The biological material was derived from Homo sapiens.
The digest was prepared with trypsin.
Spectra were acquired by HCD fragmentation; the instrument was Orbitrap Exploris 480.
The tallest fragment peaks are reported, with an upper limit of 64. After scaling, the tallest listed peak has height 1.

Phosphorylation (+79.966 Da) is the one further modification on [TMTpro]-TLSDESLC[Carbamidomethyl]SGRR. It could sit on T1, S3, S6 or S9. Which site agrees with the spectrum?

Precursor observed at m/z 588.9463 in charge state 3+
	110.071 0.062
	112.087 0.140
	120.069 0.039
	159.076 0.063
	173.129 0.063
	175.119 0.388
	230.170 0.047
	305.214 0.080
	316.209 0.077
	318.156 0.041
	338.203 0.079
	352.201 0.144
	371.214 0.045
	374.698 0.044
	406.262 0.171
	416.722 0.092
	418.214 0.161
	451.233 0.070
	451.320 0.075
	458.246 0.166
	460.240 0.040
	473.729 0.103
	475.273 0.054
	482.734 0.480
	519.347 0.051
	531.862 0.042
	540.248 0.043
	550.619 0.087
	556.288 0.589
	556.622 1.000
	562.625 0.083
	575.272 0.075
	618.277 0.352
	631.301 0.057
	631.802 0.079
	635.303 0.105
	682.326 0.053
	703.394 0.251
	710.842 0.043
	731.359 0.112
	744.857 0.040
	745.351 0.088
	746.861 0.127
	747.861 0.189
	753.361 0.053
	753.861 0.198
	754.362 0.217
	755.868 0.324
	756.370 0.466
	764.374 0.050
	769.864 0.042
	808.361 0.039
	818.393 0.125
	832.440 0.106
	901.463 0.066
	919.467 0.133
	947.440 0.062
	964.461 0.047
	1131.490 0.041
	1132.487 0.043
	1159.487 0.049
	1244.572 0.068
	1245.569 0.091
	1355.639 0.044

The modification is located at S3, i.e. [TMTpro]-TLS[Phospho]DESLC[Carbamidomethyl]SGRR. ion(s): b1 at 406.262 and b2 at 519.347 | fits: S3 | does not fit: T1. y7^2 at 418.214, y8^2 at 482.734 and y8 at 964.461 will fit S3 but will not fit S6. Ion evidence (y7^2 at 418.214, y8^2 at 482.734 and y5 at 635.303) fits S3, not S9.

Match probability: 99%
Explained peaks:
556.622 → precursor-98^3 iso1
556.288 → precursor-98^3
482.734 → y8^2
175.119 → y1
618.277 → y5-17
703.394 → b4-98
406.262 → b1
458.246 → y4-17
418.214 → y7^2
112.087 → immonium R-17
919.467 → b6-98
818.393 → y7-17
731.359 → y6-17
832.440 → b5-98
635.303 → y5
473.729 → y8-18^2
305.214 → tag ion
631.802 → y11-98^2 iso1
947.440 → y8-17
631.301 → y11-98^2
475.273 → y4
519.347 → b2
964.461 → y8
371.214 → y3-17
374.698 → y6^2
540.248 → y9^2
318.156 → y5^2